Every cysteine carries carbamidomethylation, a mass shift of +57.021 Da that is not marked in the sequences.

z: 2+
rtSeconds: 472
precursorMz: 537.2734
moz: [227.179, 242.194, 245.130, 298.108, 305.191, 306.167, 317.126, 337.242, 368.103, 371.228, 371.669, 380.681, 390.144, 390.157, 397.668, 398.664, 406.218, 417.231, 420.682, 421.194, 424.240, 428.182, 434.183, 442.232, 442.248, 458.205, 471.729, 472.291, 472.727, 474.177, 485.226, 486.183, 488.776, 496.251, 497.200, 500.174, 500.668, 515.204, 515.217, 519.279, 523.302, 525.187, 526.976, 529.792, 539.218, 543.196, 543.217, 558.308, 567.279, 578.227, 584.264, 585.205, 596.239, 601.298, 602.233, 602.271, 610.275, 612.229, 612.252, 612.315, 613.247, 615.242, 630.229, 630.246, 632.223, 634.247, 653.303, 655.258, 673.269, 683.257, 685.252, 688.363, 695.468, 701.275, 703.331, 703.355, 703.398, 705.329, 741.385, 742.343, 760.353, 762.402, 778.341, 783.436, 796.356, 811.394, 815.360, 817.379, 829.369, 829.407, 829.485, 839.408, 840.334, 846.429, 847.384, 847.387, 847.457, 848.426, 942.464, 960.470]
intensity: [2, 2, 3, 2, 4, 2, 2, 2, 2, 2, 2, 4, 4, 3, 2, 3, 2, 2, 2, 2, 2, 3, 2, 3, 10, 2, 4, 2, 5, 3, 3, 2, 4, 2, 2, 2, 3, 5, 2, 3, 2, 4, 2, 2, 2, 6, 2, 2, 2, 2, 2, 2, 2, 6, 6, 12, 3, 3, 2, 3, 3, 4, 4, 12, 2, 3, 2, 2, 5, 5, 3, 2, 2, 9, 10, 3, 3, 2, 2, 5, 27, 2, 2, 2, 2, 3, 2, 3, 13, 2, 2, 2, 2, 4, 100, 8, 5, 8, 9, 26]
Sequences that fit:
  ILSGTCHSAK, probability 0.99
Mods: only the fixed ones; Mass error: -1.2 ppm; Explained intensity: 44%; Cleavages seen: 5 of 9; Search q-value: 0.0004; Protein: Small ribosomal subunit protein uS17y (RPS11B, O65569); Location: 71-80; Protein's organism: Arabidopsis thaliana; Residues the ladder does not order: T5-C6, H7-K10
Annotation: 847.384 is y8, 760.353 is y7, 960.470 is y9, 829.369 is y8-H2O, 703.331 is y6, 442.248 is y4, 942.464 is y9-H2O, 742.343 is y7-H2O, 380.681 is y7++, 471.729 is y9-H2O++, 424.240 is y4-H2O, 486.183 is internal-TCHS, 227.179 is b2

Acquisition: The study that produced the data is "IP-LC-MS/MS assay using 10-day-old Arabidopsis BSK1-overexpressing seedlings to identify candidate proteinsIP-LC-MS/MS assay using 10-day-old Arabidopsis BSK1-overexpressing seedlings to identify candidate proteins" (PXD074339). Sample: Arabidopsis thaliana. Sample conditions: material: seedlings; time: 10 days; extract: anti-GFP immunoprecipitation. The proteins had been digested by trypsin. Mass spectrometer timsTOF Pro, fragmentation CID.